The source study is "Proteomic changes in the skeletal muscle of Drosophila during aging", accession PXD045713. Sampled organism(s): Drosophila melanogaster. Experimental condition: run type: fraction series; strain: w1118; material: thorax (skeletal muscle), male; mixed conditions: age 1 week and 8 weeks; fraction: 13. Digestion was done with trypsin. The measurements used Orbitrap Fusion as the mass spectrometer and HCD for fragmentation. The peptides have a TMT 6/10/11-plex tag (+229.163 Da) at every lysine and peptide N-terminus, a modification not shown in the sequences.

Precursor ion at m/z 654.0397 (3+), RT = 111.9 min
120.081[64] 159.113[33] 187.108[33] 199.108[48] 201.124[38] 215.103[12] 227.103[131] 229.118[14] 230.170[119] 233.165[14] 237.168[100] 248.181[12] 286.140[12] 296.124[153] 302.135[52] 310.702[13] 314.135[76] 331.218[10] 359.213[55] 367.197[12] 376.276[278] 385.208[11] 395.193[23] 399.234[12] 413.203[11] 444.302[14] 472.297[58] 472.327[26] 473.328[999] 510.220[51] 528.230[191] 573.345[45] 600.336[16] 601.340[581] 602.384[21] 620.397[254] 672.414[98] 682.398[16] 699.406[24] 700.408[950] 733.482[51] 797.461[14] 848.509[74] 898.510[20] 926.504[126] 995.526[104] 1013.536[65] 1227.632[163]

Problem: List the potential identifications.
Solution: ELEVPESVDIFPK, probability 0.99

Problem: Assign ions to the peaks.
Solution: imm F = 120.081; SV-CO internal = 159.113; SV internal = 187.108; PE-CO internal = 199.108; EV-CO internal = 201.124; VD internal = 215.103; PE internal = 227.103; EV internal = 229.118; tag ion = 230.170; y2 2+ = 237.168; PES-H2O internal = 296.124; SVD internal = 302.135; y3 2+ = 310.702; PES internal = 314.135; a1 = 331.218; b1 = 359.213; y1 = 376.276; VPES internal = 413.203; a2 = 444.302; b2 = 472.297; y2 = 473.328; PESVD internal = 528.230; a3 = 573.345; b3 = 601.340; y3-H2O = 602.384; y3 = 620.397; a4 = 672.414; b4-H2O = 682.398; b4 = 700.408; y4 = 733.482; b5 = 797.461; y5 = 848.509; a6 = 898.510; b6 = 926.504; b7-H2O = 995.526; b7 = 1013.536; b9 = 1227.632

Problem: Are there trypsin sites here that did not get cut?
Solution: No.

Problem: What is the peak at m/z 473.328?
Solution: The ion observed at m/z 473.328 is y2. It represents the last 2 residues (PK), charge 1+.

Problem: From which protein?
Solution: Protein unc-13 homolog 4B (stac, Q9VBY8), residues 486 to 498.

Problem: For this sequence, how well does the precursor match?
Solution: Using the theoretical m/z of 654.0396, one obtains an error of +0.1 ppm.